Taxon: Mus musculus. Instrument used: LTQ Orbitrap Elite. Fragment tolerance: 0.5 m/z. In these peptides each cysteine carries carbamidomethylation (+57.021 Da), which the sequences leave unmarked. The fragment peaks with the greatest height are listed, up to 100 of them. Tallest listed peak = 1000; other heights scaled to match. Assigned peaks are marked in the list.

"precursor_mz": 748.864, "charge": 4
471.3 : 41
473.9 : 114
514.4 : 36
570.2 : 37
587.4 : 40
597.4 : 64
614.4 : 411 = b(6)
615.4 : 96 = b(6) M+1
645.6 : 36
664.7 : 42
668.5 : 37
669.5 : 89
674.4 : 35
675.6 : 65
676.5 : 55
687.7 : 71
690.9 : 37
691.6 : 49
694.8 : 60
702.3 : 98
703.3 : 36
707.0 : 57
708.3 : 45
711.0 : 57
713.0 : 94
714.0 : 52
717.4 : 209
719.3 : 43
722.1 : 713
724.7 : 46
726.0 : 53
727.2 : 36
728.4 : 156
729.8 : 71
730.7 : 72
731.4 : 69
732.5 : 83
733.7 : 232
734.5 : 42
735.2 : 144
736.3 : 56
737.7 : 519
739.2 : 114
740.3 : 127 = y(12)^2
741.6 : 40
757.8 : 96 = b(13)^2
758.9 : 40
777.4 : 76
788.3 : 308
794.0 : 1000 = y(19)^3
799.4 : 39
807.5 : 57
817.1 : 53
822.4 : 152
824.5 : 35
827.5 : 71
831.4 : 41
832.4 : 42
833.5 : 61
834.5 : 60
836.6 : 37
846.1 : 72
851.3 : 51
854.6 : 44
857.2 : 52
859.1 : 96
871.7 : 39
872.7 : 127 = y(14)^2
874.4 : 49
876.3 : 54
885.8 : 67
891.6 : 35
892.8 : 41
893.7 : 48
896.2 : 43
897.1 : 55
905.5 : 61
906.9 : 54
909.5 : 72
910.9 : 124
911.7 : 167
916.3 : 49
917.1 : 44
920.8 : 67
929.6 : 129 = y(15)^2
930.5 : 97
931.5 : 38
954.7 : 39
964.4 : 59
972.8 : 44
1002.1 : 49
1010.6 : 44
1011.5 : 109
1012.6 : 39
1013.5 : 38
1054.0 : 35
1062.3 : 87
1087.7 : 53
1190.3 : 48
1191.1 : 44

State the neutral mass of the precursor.
Subtract 1.00728 from the m/z and multiply the result by 4: 2991.427 Da.

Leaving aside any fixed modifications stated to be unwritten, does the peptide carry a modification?
Nope.

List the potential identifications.
1. GRSVTLPCTYNTYVSDREGFIQWDK, firm, 98%